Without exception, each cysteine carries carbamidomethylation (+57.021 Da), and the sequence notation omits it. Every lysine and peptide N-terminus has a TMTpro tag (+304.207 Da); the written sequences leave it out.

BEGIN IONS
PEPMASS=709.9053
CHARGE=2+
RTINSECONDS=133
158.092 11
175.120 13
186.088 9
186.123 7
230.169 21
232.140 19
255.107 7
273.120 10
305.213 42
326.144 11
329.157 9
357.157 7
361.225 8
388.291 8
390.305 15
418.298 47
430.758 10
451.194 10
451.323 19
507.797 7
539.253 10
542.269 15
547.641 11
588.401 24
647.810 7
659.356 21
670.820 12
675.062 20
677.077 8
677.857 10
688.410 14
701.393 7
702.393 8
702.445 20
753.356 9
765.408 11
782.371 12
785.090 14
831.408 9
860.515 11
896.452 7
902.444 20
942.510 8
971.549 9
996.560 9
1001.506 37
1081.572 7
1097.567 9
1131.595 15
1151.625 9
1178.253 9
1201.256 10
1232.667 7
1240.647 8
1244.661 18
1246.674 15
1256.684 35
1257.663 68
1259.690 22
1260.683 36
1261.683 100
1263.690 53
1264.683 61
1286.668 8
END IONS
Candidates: {"IVANSANVNGR": 0.99}
Mods: only the fixed ones
Chemical formula: C53[13C]7H104N18[15N]2O19
Calculated mass: 1417.7962 Da
Precursor error: -0.1 ppm
Intensity explained: 28%
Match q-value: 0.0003
Species: Homo sapiens
Residues the ladder does not order: S5-A6, N7-N9
Assignments: 158.092 y1-NH3; 175.120 y1; 232.140 y2; 255.107 internal ANS-H2O; 273.120 internal ANS; 305.213 tag ion; 329.157 y3-NH3; 390.305 a1; 418.298 b1; 542.269 y5-NH3; 588.401 b3; 701.393 precursor-NH3++; 702.445 b4; 831.408 y8; 860.515 b6; 902.444 y9; 1001.506 y10

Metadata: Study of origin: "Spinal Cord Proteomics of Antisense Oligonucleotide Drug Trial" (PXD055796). Taxon: Homo sapiens. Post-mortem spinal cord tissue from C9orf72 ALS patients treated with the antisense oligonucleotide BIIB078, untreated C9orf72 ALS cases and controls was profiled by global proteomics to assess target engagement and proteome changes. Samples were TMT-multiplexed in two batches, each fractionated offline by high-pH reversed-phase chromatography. Recorded for this sample: run type: fraction series; material: spinal cord tissue; extract: high-pH reversed-phase peptide fraction; fraction: 87. For digestion, trypsin was used. Run on Orbitrap Astral, fragmented with HCD.